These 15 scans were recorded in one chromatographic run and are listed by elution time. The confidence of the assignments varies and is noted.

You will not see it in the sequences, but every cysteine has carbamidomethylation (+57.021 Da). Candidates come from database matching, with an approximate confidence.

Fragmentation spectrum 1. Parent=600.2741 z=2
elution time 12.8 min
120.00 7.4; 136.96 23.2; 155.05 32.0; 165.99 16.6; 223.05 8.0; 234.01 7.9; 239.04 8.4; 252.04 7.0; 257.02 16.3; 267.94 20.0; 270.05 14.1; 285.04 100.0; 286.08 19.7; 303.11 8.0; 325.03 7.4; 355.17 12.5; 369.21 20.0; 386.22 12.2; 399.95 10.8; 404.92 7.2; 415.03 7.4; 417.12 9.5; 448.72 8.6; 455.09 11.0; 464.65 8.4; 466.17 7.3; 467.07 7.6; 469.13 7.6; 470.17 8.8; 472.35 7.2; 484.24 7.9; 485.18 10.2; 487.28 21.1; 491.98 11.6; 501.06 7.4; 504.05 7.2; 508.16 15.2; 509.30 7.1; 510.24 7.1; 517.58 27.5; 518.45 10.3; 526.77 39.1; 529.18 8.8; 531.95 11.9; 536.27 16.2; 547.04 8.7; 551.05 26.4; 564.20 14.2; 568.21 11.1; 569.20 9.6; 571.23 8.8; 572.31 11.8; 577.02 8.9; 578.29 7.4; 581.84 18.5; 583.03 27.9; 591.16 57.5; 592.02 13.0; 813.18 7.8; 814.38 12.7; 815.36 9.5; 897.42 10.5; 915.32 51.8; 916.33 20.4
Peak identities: y1 (155.05) | y2 (270.05) | y3 (369.21) | y4 (484.24) | y7 (814.38) | y8 (915.32) | y9++ (526.77) | b2 (285.04) | b3 (386.22) | y1-H2O (136.96) | y2-H2O (252.04) | y4-H2O (466.17) | y4-NH3 (467.07) | b7-H2O (813.18) | a2 (257.02) | precursor-H2O++ (591.16) | y8 M+1 (916.33)
Sequences that fit: {"FHTNTDDVDK(+8)": "99%"}
Precursor error: -0.8 ppm
Share of listed intensity explained: 44%
Neutral mass: 1198.534 Da

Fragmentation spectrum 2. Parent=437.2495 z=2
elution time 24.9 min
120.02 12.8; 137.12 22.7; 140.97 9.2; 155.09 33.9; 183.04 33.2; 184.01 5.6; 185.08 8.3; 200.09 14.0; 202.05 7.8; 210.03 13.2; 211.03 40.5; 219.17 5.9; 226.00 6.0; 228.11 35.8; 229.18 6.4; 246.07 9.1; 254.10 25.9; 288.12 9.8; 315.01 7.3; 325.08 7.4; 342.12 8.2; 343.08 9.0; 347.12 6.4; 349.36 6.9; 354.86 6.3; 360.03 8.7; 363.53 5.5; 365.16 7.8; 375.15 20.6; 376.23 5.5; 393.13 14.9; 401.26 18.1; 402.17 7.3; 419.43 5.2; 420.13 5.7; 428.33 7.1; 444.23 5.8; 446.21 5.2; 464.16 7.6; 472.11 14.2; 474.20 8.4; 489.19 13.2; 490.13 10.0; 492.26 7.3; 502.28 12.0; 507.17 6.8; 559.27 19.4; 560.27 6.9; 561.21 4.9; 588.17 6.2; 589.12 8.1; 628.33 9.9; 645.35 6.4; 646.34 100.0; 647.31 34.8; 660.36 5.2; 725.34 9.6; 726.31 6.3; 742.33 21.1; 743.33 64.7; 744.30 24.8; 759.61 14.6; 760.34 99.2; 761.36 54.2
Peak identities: y1 (155.09) | y2 (254.10) | y3 (401.26) | y4 (502.28) | y5 (559.27) | y6 (646.34) | y7 (760.34) | b2 (228.11) | y1-H2O (137.12) | y6-H2O (628.33) | y7-H2O (742.33) | y7-NH3 (743.33) | b2-H2O (210.03) | b2-NH3 (211.03) | a2 (200.09) | precursor-H2O++ (428.33) | imm. F (120.02) | y5 M+1 (560.27) | y6 M+1 (647.31) | y7-NH3 M+1 (744.30) | y7 M+1 (761.36)
Sequences that fit: {"INSGTFVK(+8)": "99%"}
Precursor error: -0.3 ppm
Share of listed intensity explained: 64%
Neutral mass: 872.484 Da

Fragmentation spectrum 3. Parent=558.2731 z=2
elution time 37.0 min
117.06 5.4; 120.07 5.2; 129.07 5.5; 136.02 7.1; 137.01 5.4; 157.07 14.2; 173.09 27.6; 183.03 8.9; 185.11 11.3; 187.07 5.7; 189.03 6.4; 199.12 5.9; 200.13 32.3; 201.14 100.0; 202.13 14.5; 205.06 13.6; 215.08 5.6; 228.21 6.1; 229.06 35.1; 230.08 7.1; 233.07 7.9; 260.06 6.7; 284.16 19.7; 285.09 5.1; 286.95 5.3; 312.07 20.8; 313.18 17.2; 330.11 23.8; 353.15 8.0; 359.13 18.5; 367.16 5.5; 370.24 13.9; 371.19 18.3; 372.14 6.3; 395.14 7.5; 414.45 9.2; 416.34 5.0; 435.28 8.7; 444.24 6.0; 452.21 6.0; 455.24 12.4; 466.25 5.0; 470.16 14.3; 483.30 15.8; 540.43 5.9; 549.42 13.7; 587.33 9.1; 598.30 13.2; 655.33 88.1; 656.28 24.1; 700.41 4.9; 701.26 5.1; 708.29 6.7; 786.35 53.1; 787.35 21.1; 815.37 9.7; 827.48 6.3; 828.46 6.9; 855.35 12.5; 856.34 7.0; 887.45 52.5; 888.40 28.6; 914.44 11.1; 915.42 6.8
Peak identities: y1 (185.11) | y3 (371.19) | y4 (470.16) | y5 (598.30) | y6 (655.33) | y7 (786.35) | y8 (887.45) | b2 (229.06) | b3 (330.11) | y3-H2O (353.15) | y4-H2O (452.21) | b3-H2O (312.07) | b9-NH3 (914.44) | a2 (201.14) | precursor-H2O++ (549.42) | y3 M+1 (372.14) | y6 M+1 (656.28) | y7 M+1 (787.35) | y8 M+1 (888.40) | b9-NH3 M+1 (915.42)
Sequences that fit: {"DLTMGQVGER(+10)": "99%"}
Precursor error: +0.0 ppm
Share of listed intensity explained: 57%
Neutral mass: 1114.532 Da

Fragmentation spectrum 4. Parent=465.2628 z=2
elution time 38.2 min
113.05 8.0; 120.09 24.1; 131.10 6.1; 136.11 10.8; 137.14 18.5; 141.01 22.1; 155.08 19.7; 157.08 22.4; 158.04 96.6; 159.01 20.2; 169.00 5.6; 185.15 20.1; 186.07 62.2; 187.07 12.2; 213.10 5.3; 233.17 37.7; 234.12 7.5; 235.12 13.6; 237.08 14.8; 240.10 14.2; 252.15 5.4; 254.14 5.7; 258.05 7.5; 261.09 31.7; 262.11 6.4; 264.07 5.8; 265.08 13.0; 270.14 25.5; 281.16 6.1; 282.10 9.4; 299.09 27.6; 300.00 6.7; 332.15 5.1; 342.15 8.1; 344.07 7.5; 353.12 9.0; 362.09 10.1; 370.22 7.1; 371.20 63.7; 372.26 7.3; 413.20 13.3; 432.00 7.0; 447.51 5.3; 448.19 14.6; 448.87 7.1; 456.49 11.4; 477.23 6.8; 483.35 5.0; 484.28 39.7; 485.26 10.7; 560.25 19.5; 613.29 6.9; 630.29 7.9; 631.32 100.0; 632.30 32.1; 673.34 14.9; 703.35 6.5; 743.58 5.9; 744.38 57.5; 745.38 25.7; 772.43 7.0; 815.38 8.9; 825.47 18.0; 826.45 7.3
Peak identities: y1 (155.08) | y2 (270.14) | y3 (371.20) | y4 (484.28) | y5 (631.32) | y6 (744.38) | y7 (815.38) | b2 (186.07) | b3 (299.09) | y1-H2O (137.14) | y2-H2O (252.15) | y3-H2O (353.12) | y5-H2O (613.29) | b2-NH3 (169.00) | b3-H2O (281.16) | b3-NH3 (282.10) | a2 (158.04) | precursor-H2O++ (456.49) | imm. F (120.09) | y3 M+1 (372.26) | y4 M+1 (485.26) | y5 M+1 (632.30) | y6 M+1 (745.38)
Sequences that fit: {"NAIFLTDK(+8)": "99%"}
Precursor error: +0.1 ppm
Share of listed intensity explained: 59%
Neutral mass: 928.511 Da

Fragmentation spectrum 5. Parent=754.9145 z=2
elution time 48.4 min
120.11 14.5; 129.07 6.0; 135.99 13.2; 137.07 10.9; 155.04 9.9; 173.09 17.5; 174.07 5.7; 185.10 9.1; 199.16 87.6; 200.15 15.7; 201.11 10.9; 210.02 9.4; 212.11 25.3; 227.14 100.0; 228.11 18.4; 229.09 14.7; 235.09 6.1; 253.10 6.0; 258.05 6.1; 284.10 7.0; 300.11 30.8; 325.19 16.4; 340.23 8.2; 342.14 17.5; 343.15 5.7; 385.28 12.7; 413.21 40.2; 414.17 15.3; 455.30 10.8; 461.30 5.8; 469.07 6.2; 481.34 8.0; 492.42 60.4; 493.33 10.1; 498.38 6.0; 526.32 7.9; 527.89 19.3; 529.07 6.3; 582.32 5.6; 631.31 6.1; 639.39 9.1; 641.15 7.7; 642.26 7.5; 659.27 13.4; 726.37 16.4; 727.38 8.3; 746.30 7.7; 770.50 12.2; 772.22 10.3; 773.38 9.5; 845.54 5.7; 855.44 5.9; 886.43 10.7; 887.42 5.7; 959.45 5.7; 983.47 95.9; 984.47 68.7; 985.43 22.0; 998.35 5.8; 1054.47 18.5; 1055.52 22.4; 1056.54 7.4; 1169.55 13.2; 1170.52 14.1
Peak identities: y1 (155.04) | y2 (212.11) | y3 (325.19) | y5 (481.34) | y6 (582.32) | y7 (639.39) | y8 (726.37) | y9 (886.43) | y10 (983.47) | y10++ (492.42) | y11 (1054.47) | y11++ (527.89) | y12 (1169.55) | b2 (227.14) | b3 (340.23) | b4 (455.30) | b5 (526.32) | a2 (199.16) | a5 (498.38) | y8 M+1 (727.38) | y9 M+1 (887.42) | y10 M+1 (984.47)
Sequences that fit: {"ILLDAPCSGTGVIGK(+8)": "99%"}
Precursor error: -1.0 ppm
Share of listed intensity explained: 56%
Neutral mass: 1507.814 Da

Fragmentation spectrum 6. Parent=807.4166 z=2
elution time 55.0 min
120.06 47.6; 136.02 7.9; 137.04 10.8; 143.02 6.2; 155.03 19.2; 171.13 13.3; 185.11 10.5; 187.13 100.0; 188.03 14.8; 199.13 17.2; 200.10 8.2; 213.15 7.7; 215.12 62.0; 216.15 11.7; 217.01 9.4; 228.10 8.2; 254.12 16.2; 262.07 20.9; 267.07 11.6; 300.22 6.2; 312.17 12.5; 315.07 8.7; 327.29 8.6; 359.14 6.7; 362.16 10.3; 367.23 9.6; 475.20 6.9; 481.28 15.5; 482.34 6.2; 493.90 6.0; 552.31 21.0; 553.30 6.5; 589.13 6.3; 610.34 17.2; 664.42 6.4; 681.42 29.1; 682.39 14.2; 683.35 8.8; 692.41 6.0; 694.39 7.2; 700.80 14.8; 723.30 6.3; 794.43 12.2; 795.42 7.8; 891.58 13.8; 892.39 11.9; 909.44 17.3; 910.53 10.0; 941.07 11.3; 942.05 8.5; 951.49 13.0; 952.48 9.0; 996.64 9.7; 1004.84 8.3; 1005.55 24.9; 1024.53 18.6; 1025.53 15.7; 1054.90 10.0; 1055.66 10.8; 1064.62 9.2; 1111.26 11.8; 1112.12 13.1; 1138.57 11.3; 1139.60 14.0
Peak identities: y1 (155.03) | y2 (254.12) | y3 (367.23) | y4 (481.28) | y5 (552.31) | y6 (681.42) | y7 (794.43) | y8 (909.44) | y9 (1024.53) | y10 (1138.57) | b2 (215.12) | b3 (362.16) | y1-H2O (137.04) | y6-NH3 (664.42) | a2 (187.13) | imm. F (120.06) | y4 M+1 (482.34) | y5 M+1 (553.30) | y6 M+1 (682.39) | y7 M+1 (795.42) | y8 M+1 (910.53)
Sequences that fit: {"TLFNNDDIEANLVK(+8)": "99%"}
Precursor error: -0.1 ppm
Share of listed intensity explained: 49%
Neutral mass: 1612.819 Da

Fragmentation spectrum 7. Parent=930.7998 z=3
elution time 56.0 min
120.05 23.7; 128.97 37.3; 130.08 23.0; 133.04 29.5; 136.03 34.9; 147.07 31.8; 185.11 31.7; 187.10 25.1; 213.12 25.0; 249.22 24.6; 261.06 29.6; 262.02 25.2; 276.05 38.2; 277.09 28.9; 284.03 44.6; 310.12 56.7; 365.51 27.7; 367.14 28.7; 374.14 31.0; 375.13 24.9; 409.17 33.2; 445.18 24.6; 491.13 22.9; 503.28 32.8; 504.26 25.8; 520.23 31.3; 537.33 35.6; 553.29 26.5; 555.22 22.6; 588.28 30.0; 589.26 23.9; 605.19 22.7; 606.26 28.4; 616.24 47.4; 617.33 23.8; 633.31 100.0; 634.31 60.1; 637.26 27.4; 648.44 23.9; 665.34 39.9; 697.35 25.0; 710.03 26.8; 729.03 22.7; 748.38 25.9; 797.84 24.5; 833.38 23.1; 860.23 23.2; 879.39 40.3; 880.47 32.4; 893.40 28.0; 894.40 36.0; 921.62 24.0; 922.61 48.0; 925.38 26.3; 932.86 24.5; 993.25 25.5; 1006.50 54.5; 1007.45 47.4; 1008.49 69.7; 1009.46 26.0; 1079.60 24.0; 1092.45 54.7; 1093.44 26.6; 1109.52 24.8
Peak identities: y1 (147.07) | y2 (310.12) | y3 (409.17) | y4 (537.33) | y5 (665.34) | y7 (879.39) | y8 (1008.49) | y9 (1109.52) | y9++ (555.22) | b4 (520.23) | b4++ (261.06) | b5 (633.31) | b7 (893.40) | b9++ (553.29) | y1-H2O (128.97) | b5-NH3 (616.24) | b8 or b17++ (1006.50) | imm. Y (136.03) | b5-NH3 M+1 (617.33) | y8 M+1 (1009.46)
Sequences that fit: {"KYNNIPYLVDCVSNTETIQQVYK via the M+1 peak": "98%"}
Share of listed intensity explained: 38%
Neutral mass: 2789.378 Da (M+1 peak)

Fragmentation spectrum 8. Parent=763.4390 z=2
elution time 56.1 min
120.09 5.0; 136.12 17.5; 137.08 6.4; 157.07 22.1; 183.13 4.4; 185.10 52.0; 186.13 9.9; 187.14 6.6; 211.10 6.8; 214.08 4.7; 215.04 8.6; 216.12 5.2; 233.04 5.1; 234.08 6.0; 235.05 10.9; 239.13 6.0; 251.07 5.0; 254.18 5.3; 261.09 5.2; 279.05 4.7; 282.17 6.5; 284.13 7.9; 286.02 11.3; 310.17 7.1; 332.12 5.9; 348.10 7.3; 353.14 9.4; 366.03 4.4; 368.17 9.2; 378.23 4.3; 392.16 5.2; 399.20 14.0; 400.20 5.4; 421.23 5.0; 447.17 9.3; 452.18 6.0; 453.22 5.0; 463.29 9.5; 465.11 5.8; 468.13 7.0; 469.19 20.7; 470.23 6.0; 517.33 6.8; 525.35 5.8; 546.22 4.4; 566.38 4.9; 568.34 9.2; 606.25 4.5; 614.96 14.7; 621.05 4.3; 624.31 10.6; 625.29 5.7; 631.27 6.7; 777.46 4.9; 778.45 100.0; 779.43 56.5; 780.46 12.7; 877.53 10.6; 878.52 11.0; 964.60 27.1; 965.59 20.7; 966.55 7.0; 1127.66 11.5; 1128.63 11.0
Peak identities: y2 (254.18) | y3 (368.17) | y4 (469.19) | y5 (568.34) | y7 (778.45) | y8 (877.53) | y9 (964.60) | y10 (1127.66) | b2 (185.10) | b3 (284.13) | b4 (399.20) | y4-NH3 (452.18) | b6-H2O (631.27) | a2 (157.07) | imm. Y (136.12) | y4 M+1 (470.23) | y7 M+1 (779.43) | y9 M+1 (965.59)
Sequences that fit: {"LAVDYSVPLVTNVK(+8)": "99%"}
Precursor error: -0.6 ppm
Share of listed intensity explained: 56%
Neutral mass: 1524.863 Da

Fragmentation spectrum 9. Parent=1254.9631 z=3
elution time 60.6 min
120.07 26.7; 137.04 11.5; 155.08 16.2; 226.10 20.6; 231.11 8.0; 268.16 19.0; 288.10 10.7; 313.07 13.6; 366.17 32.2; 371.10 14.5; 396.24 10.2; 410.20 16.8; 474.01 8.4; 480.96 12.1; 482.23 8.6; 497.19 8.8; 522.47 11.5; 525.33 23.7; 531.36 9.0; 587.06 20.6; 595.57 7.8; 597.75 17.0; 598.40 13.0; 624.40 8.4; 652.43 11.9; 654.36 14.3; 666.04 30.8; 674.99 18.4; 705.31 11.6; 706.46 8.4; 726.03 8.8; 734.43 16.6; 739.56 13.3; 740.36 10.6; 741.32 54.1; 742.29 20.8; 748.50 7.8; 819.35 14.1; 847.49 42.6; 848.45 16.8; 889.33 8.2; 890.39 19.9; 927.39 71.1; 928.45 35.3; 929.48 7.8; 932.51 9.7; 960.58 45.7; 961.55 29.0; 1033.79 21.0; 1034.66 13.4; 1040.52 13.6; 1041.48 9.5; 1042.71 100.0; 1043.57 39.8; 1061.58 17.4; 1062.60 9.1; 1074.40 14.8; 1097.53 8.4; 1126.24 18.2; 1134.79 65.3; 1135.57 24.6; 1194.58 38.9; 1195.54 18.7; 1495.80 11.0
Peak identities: y1 (155.08) | y2 (268.16) | y3 (396.24) | y4 (525.33) | y5 (654.36) | y6 (741.32) | y6++ (371.10) | y7 (927.39) | y8 (1040.52) | y9 (1097.53) | y10 (1194.58) | y10++ (597.75) | y19++ (1042.71) | y21++ (1134.79) | b3 (366.17) | b7 (734.43) | b8 (847.49) | b9 (960.58) | b9++ (480.96) | b10 (1061.58) | b10++ (531.36) | b11++ (595.57) | b12++ (624.40) | b13++ (674.99) | b14 (1495.80) | b14++ (748.50) | b17++ (889.33) | y1-H2O (137.04) | a9 (932.51) | imm. F (120.07) | y6 M+1 (742.29) | b8 M+1 (848.45) | y7 M+1 (928.45) | b9 M+1 (961.55) | y8 M+1 (1041.48) | b10 M+1 (1062.60) | y10 M+1 (1195.54)
Sequences that fit: {"AQR(+10)PGTLIITEGTFPSPQSGGYDNAPGIWSEEQIK(+8)": "99%"}
Precursor error: +0.5 ppm
Share of listed intensity explained: 68%
Neutral mass: 3761.867 Da

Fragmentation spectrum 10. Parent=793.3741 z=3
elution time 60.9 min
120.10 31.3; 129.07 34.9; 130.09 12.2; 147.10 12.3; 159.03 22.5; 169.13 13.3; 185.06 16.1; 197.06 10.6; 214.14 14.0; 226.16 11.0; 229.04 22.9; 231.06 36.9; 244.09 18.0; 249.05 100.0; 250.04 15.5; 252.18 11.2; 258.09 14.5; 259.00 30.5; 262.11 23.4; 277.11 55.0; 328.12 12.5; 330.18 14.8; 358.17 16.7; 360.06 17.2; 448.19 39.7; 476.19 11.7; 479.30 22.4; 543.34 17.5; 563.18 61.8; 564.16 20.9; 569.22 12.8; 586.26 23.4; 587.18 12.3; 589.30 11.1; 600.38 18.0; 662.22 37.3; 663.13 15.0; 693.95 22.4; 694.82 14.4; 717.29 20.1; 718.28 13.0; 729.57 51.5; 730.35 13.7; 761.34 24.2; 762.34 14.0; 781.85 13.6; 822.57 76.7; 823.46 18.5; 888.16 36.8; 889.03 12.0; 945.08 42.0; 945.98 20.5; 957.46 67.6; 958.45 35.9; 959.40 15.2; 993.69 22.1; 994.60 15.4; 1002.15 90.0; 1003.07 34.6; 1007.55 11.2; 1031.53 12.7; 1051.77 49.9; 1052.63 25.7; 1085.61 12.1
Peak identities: y1 (147.10) | y2 (262.11) | y4 (448.19) | y5 (563.18) | y6 (662.22) | y7 (761.34) | y9 (957.46) | y9++ (479.30) | y10 (1085.61) | y10++ (543.34) | y12++ (693.95) | y13++ (729.57) | y14++ (822.57) | y15++ (888.16) | y16++ (945.08) | y17++ (1002.15) | y18++ (1051.77) | b2 (277.11) | y1-H2O (129.07) | y2-H2O (244.09) | b3-H2O (358.17) | b5-H2O (586.26) | b6-H2O (717.29) | a2 (249.05) | imm. F (120.10) | imm. W (159.03) | y5 M+1 (564.16) | y6 M+1 (663.13) | y7 M+1 (762.34) | y9 M+1 (958.45)
Sequences that fit: {"EFVNNMWAWDKPVVVN(deam)GEDK": "99%"}
Precursor error: -1.9 ppm
Share of listed intensity explained: 66%
Neutral mass: 2377.100 Da

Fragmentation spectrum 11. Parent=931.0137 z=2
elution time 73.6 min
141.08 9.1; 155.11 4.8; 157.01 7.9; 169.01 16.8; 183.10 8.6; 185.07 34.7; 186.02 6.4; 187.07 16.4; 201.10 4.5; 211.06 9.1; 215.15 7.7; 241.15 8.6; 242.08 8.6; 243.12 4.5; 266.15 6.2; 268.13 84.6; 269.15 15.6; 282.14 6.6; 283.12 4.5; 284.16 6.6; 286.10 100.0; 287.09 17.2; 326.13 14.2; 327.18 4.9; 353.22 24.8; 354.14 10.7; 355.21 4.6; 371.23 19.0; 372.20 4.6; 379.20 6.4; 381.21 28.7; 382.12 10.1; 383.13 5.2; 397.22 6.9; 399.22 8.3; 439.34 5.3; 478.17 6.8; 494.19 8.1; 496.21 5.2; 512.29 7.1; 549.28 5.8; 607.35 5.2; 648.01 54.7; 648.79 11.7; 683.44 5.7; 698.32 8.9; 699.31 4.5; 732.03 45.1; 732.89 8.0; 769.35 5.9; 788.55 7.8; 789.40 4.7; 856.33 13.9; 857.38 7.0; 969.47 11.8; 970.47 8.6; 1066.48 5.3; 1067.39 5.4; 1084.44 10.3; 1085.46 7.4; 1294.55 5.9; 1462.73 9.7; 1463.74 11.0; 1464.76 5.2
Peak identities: y1 (155.11) | y2 (284.16) | y3 (397.22) | y4 (512.29) | y5 (698.32) | y6 (769.35) | y7 (856.33) | y8 (969.47) | y9 (1084.44) | y11 (1294.55) | y11++ (648.01) | y12++ (683.44) | y13 (1462.73) | y13++ (732.03) | y14++ (788.55) | b2 (185.07) | b3 (286.10) | b4 (399.22) | b5 (496.21) | b14 (1464.76) | y2-H2O (266.15) | y3-H2O (379.20) | y4-H2O (494.19) | y9-H2O (1066.48) | y9-NH3 (1067.39) | b3-H2O (268.13) | b4-H2O (381.21) | b5-H2O (478.17) | b6-H2O (549.28) | a2 (157.01) | a4 (371.23) | b4-H2O M+1 (382.12) | y5 M+1 (699.31) | y7 M+1 (857.38) | y8 M+1 (970.47) | y9 M+1 (1085.46) | y13 M+1 (1463.74)
Sequences that fit: {"LATLPAPLDLSAWDIEK(+8)": "99%"}
Precursor error: +0.2 ppm
Share of listed intensity explained: 70%
Neutral mass: 1860.013 Da

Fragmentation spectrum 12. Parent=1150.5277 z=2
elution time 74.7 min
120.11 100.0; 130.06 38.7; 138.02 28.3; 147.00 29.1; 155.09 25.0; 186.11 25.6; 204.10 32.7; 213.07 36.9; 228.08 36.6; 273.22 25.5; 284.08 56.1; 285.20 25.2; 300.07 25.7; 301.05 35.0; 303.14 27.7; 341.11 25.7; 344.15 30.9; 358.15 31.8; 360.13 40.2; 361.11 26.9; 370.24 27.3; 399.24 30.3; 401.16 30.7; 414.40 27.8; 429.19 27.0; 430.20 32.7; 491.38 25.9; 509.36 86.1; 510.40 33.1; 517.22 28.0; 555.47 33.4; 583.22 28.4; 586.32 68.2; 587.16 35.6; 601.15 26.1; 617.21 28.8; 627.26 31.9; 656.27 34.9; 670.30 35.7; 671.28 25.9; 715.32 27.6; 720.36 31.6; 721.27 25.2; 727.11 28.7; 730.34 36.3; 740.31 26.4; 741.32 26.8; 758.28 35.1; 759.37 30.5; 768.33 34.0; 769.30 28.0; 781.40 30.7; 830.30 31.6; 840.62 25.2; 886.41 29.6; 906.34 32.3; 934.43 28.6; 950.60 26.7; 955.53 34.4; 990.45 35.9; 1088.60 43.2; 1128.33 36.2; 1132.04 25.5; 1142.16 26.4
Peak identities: y1 (147.00) | y3 (303.14) | y6 (586.32) | y7 (715.32) | y8 (830.30) | y9 (990.45) | b3 (360.13) | b4 (491.38) | b8 (934.43) | y2-H2O (228.08) | b6-H2O (617.21) | b7-H2O (730.34)
Sequences that fit: {"FPDMGSLWVEFCDEPSVGVK via the M+1 peak": "90%"}
Share of listed intensity explained: 19%
Neutral mass: 2299.041 Da (M+1 peak)

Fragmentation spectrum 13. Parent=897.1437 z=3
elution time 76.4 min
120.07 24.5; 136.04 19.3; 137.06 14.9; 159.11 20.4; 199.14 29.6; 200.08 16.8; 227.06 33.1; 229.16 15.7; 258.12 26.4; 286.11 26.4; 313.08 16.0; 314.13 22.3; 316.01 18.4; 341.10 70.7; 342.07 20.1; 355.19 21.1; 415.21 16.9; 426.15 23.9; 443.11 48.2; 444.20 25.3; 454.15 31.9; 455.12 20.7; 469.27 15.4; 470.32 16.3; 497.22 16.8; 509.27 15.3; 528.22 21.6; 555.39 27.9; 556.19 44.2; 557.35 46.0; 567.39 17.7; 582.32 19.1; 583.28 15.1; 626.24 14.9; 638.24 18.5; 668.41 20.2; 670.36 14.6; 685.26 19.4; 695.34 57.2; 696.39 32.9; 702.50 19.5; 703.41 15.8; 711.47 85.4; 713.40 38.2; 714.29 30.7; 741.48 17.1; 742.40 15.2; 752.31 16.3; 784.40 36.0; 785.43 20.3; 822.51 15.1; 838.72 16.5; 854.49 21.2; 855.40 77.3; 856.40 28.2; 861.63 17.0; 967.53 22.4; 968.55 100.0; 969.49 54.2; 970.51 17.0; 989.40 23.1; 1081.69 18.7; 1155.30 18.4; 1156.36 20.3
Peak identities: y3 (355.19) | y4 (470.32) | y5 (557.35) | y6 (670.36) | y7 (784.40) | y8 (855.40) | y9 (968.55) | y10 (1081.69) | y13++ (711.47) | b2 (286.11) | b7 (713.40) | b16++ (861.63) | y13-H2O++ (702.50) | b4-H2O (426.15) | b6-H2O (582.32) | b7-H2O (695.34) | a2 (258.12) | imm. W (159.11) | b7-H2O M+1 (696.39) | y7 M+1 (785.43) | y8 M+1 (856.40) | y9 M+1 (969.49)
Sequences that fit: {"WVGTVGIPTDEIPENILANISDSLK(+8)": "99%"}
Precursor error: -0.3 ppm
Share of listed intensity explained: 46%
Neutral mass: 2688.409 Da

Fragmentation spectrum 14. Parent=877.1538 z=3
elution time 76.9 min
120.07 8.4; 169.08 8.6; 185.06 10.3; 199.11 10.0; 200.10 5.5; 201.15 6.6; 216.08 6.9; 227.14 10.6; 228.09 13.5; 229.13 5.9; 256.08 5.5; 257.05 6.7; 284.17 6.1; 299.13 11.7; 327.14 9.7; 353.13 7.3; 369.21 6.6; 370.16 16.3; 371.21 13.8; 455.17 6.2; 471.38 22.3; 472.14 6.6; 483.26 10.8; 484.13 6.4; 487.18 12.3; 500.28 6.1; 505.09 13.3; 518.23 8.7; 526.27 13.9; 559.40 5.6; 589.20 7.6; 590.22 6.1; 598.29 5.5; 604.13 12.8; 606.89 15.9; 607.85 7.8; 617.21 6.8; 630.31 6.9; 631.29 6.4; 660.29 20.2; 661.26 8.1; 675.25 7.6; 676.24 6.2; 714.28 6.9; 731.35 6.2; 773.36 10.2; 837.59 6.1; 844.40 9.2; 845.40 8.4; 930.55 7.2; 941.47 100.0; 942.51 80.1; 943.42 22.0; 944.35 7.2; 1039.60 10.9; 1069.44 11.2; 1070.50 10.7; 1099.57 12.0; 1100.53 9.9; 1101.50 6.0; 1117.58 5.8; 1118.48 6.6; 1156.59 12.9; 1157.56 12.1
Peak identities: none made
Sequences that fit: unidentified
Neutral mass: 2628.440 Da

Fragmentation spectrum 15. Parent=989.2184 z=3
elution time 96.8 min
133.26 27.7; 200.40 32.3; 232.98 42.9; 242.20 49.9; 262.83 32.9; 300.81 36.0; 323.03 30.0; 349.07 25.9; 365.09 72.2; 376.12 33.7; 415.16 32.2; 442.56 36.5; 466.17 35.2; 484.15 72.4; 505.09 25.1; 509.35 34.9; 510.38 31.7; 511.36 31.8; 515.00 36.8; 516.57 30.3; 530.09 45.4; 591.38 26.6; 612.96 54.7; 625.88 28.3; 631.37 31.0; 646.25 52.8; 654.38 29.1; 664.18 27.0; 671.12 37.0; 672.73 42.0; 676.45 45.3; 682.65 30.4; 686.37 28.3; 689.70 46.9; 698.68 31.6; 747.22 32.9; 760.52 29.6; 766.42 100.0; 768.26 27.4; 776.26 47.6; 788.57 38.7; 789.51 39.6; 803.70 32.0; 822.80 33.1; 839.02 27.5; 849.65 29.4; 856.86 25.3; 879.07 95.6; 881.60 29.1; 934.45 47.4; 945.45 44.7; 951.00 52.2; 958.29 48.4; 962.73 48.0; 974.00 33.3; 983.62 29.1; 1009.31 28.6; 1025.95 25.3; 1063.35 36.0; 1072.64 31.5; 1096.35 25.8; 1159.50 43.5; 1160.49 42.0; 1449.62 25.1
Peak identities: none made
Sequences that fit: unknown
Neutral mass: 2964.633 Da

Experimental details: The material is from Saccharomyces cerevisiae. The study asks whether the conserved aspartic protease Ddi1 helps repair DNA-protein crosslinks in budding yeast. Chromatin from yeast lacking WSS1 and DDI1, complemented with either wild-type DDI1 or the protease-dead ddi1-D220A and treated with hydroxyurea, was compared by SILAC proteomics. Recorded for this sample: material: chromatin fraction. Protein digestion was performed with trypsin. The instrument was Orbitrap Fusion, and the fragmentation method was HCD. Fragment m/z values are accurate only to about 0.5.